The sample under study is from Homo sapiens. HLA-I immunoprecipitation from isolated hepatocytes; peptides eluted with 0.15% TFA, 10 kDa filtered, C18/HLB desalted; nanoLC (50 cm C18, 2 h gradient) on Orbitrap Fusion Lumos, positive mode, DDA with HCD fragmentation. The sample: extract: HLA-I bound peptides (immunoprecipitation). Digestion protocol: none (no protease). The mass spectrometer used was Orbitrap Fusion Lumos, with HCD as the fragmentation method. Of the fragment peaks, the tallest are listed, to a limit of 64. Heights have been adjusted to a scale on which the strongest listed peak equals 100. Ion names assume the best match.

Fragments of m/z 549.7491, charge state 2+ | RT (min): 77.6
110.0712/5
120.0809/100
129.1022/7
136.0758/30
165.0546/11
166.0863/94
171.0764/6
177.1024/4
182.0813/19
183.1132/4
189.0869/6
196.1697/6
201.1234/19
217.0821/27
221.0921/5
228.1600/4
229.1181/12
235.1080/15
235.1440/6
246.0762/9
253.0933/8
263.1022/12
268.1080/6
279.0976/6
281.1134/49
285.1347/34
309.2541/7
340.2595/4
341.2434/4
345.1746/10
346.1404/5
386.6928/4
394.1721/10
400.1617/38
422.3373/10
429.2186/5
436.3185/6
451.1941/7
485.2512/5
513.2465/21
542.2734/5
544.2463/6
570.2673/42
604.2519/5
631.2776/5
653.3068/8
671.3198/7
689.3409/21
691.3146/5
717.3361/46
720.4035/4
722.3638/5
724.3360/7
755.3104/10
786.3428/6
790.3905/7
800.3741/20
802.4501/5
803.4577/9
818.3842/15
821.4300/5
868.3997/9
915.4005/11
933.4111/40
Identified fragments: y1 (166.09) | y2 (281.11) | b2 (285.13) | b3 (400.16) | b4 (513.25) | b5 (570.27) | b6 (717.34) | b7 (818.38) | b8 (933.41) | y2-H2O (263.10) | b7-H2O (800.37) | b8-H2O (915.40) | a4 (485.25) | a5 (542.27) | a6 (689.34) | a7 (790.39) | internal TD-CO (189.09) | internal DL-CO (201.12) | internal TD (217.08) | internal DL (229.12) | internal HD (253.09) | H immonium (110.07) | F immonium (120.08)
Match: FHDLGFTDF (0.99)
Modifications: none | Chemical formula: C53H67N11O15 | Monoisotopic mass: 1097.4818 Da | Precursor error: +1.7 ppm | Explained intensity: 67% | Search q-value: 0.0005 | Protein: Ras-responsive element-binding protein 1 (RREB1, Q92766) | Protein positions: 281-289 | Taxon: Homo sapiens | Precursor neutral mass: 1097.484 Da | Order not shown by the fragments: F1-H2